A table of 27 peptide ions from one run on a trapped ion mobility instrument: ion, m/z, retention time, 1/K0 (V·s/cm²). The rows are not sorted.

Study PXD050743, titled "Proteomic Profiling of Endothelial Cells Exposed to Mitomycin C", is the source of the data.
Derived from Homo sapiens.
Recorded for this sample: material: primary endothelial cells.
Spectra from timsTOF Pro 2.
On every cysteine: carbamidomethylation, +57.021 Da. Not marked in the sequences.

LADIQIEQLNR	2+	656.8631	30.6	0.945
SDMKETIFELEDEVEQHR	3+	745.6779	48.2	0.970
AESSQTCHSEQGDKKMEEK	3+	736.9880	5.3	0.936
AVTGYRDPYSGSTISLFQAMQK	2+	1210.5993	45.8	1.299
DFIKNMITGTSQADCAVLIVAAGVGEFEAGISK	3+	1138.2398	63.9	1.309
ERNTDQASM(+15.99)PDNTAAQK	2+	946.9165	6.0	1.091
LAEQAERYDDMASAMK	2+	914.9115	20.8	1.133
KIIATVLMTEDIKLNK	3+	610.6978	37.9	0.916
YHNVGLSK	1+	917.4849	6.7	1.090
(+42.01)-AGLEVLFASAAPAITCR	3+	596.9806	63.7	0.893
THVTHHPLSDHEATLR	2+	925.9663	7.3	1.115
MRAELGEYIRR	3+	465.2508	17.2	0.772
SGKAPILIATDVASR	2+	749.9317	27.3	1.054
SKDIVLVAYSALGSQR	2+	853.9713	40.2	1.107
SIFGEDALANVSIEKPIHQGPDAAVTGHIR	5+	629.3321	41.7	0.943
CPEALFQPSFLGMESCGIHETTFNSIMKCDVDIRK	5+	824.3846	54.4	1.020
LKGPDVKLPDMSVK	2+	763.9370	28.7	1.067
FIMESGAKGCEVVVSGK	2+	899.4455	22.4	1.145
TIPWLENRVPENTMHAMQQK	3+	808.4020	36.5	1.053
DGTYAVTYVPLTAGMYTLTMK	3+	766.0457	60.0	1.020
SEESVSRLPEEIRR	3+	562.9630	16.5	0.837
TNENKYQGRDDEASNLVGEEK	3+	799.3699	11.2	0.953
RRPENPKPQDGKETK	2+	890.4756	2.6	1.081
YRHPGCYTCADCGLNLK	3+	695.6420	15.8	0.901
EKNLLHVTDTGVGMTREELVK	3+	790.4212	28.4	1.071
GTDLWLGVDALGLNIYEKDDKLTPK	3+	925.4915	57.1	1.144
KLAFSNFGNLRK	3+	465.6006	22.6	0.751